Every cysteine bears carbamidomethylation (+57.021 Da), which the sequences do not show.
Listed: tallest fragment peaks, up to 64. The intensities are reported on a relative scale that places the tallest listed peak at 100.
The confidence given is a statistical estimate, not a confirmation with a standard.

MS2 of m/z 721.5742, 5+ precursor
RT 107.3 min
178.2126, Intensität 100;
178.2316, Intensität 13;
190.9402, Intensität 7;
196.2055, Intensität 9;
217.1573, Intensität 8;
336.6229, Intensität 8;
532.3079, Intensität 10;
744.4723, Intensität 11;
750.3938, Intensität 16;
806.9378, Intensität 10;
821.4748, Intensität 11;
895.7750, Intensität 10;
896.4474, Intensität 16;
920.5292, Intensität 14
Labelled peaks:
y11^2+: 750.3938
y12^2+: 806.9378
b8: 821.4748
b9: 920.5292
Plausible peptides: {"GPRPVQSVVPEMEESGAQLLLEMLTFNPHK[GG]R": "60%", "none of these": "40%"}

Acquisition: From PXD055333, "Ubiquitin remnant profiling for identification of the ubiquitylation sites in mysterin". The sample was sourced from Homo sapiens. Sample details: strain: HEK293T; material: cells; genotype: mysterin wild type overexpression; extract: K-ε-GG ubiquitin remnant peptide enrichment. The protease here was trypsin. The instrument in this experiment was Orbitrap Fusion Lumos; ions were fragmented by HCD.